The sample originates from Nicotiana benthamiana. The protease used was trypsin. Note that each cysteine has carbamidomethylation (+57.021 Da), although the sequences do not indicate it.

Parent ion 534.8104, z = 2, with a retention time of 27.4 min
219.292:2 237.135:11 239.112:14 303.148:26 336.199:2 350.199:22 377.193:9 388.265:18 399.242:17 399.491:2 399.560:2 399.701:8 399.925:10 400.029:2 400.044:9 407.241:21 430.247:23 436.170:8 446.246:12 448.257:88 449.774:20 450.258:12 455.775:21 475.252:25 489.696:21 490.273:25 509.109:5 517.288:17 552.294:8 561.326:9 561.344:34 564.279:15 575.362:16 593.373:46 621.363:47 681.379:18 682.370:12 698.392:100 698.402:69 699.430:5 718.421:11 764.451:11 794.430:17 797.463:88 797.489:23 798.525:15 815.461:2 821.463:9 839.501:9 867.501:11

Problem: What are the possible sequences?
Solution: TGIVHLPFGK [confident, 99%]

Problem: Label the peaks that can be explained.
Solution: 448.257 y4, 561.344 y5, 698.402 y6, 797.463 y7, 399.242 y7 2+, 455.775 y8 2+, 621.363 b6, 718.421 b7, 430.247 y4-H2O, 681.379 y6-NH3, 490.273 b5-H2O, 593.373 a6, 237.135 internal-VH, 407.241 internal-GIVH

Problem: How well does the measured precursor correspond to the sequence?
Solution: Taking 534.8137 as the calculated m/z, the error equals -6.1 ppm.

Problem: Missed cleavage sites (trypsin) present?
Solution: No missed cleavages.

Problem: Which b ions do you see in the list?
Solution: b6 and b7.

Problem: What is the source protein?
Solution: Ribosomal protein (LOC104235851, A0A1U7X7B8, Nicotiana sylvestris), residues 271 to 280 (not unique: other genes encoding it, 1).